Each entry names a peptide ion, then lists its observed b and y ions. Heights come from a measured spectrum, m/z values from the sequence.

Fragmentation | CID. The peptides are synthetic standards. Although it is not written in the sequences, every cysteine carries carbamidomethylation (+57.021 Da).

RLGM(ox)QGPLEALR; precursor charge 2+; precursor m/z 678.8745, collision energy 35
270.192	5	b2
288.203	3	y2
327.214	6	b3
330.168	2	b6 2+
359.240	100	y3
378.224	1	y7 2+
435.237	5	b8 2+
442.253	3	y8 2+
474.249	7	b4
488.283	7	y4
535.277	19	b10 2+
591.819	9	b11 2+
600.824	8	y11 2+
601.367	5	y5
602.308	15	b5
659.329	21	b6
698.420	14	y6
755.441	20	y7
756.382	12	b7
869.466	18	b8
883.500	11	y8
998.509	95	b9
1030.535	3	y9
1069.546	27	b10
1087.556	5	y10
1182.630	53	b11
1200.641	15	y11

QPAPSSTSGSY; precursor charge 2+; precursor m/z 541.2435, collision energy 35
182.081	65	y1
226.119	2	b2
269.113	18	y2
297.156	4	b3
326.135	12	y3
394.208	2	b4
413.167	18	y4
481.241	7	b5
514.214	40	y5
568.273	6	b6
601.246	6	y6
669.320	19	b7
688.278	1	y7
756.352	21	b8
785.331	14	y8
813.374	23	b9
856.368	1	y9
900.406	100	b10
953.421	1	y10

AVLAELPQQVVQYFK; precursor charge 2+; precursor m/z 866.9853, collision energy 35
284.197	2	b3
294.181	3	y2
355.234	3	b4
456.253	2	y7 2+
457.245	7	y3
484.277	10	b5
520.282	1	y8 2+
568.809	6	y9 2+
585.303	10	y4
597.361	26	b6
625.351	5	y10 2+
684.372	9	y5
694.413	2	b7
725.390	3	y12 2+
781.932	6	y13 2+
783.440	5	y6
822.472	5	b8
831.467	2	y14 2+
911.499	3	y7
950.531	3	b9
1039.557	2	y8
1049.599	8	b10
1136.610	100	y9
1148.667	12	b11
1249.694	23	y10
1276.726	8	b12
1378.737	9	y11
1439.789	6	b13
1449.774	3	y12
1562.858	1	y13
1586.858	6	b14
1661.926	1	y14

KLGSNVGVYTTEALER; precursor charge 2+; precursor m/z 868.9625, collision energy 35
299.208	1	b3
304.162	1	y2
378.224	1	b8 2+
386.240	1	b4
417.246	2	y3
488.283	13	y4
500.283	2	b5
510.280	2	b10 2+
541.280	1	y9 2+
560.803	1	b11 2+
599.351	13	b6
617.325	3	y5
619.325	1	y11 2+
625.325	1	b12 2+
656.373	37	b7
676.346	1	y12 2+
718.373	8	y6
719.862	2	y13 2+
748.373	3	y14 2+
755.441	15	b8
781.907	2	b15 2+
804.915	9	y15 2+
819.421	21	y7
918.504	5	b9
982.484	61	y8
1019.552	3	b10
1081.552	18	y9
1120.600	3	b11
1138.574	100	y10
1237.642	20	y11
1249.642	7	b12
1320.679	2	b13
1351.685	11	y12
1433.763	2	b14
1438.717	5	y13
1495.739	22	y14
1562.806	6	b15
1608.823	7	y15

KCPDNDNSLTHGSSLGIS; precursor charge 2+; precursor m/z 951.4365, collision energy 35
276.155	1	y3
289.133	2	b2
476.271	1	y5
486.261	1	y10 2+
501.213	6	b4
529.777	1	y11 2+
563.304	1	y6
573.248	1	b10 2+
586.799	1	y12 2+
615.255	2	b5
620.325	3	y7
641.778	2	b11 2+
644.312	2	y13 2+
701.334	1	y14 2+
713.804	5	b13 2+
730.282	7	b6
757.320	19	b14 2+
757.384	19	y8
758.847	4	y15 2+
807.374	7	y16 2+
813.862	15	b15 2+
842.373	34	b16 2+
844.325	4	b7
858.432	10	y9
887.389	24	y17 2+
898.915	100	b17 2+
931.357	3	b8
971.516	4	y10
1044.442	7	b9
1058.548	4	y11
1145.489	15	b10
1172.591	9	y12
1282.548	15	b11
1287.618	2	y13
1339.570	3	b12
1401.661	13	y14
1426.602	4	b13
1513.634	2	b14
1516.687	1	y15
1613.740	15	y16
1626.718	1	b15
1683.739	1	b16
1773.771	1	y17